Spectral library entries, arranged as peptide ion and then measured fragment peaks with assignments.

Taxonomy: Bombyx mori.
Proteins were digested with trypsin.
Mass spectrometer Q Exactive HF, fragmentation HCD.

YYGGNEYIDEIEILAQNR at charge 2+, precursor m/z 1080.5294
120.060=5
120.081=21
120.116=7
126.055=14
127.039=8
129.103=14
136.076=78 imm. Y
138.055=32
141.103=4
143.118=4
144.066=4
145.050=8
147.113=4
159.092=6
163.060=12
168.066=12
169.098=7
175.119=19 y1+
186.077=9
201.124=4 ID-CO internal
204.087=35
228.135=7
229.094=6 GGN internal
229.118=5 ID internal
233.093=5
244.094=8 NE internal
246.145=6
272.137=4 y2-NH3+
278.114=4 YGG internal
289.163=14 y2+
299.140=34 a2+
301.114=4 GNE internal
327.135=11 b2+
347.137=3
358.137=9 GGNE internal
366.141=8
379.131=5
384.156=5 b3+
392.157=5 YGGN internal
407.157=5 NEY internal
417.221=20 y3+
441.145=6
471.230=4 y4-NH3+
476.178=12
488.259=52 y4+
504.174=9
510.199=10
521.198=9
538.194=11 b5-NH3+
555.221=5 b5+
601.343=53 y5+
639.242=16
640.403=3
649.227=4
656.267=4 a6+
666.250=4 b6-H2O+
667.237=16 b6-NH3+
684.264=16 b6+
714.428=31 y6+
752.326=4
794.480=5
797.346=4
802.305=7
819.334=4 a7+
830.301=9 b7-NH3+
843.470=54 y7+
847.328=8 b7+
917.459=8 y16++
917.959=9 y16++ M+1
943.384=7 b8-NH3+
956.556=34 y8+
960.410=8 b8+
1045.494=4
1045.830=5
1046.157=9
1046.492=5
1067.589=5 y9-H2O+
1071.513=8 precursor-H2O++
1072.009=16 precursor-NH3++
1075.430=5 b9+
1082.827=6
1083.161=4
1085.598=35 y9+
1119.589=5
1153.559=4
1182.621=4 y10-H2O+
1183.608=7 y10-NH3+
1200.625=100 y10+
1204.473=4 b10+
1313.710=68 y11+
1317.559=7 b11+
1446.607=6 b12+
1476.774=53 y12+
1559.693=8 b13+
1587.803=3 y13-H2O+
1605.815=15 y13+
1672.775=7 b14+
1719.856=6 y14+
1776.879=5 y15+
1833.903=16 y16+
Probability correct: 99%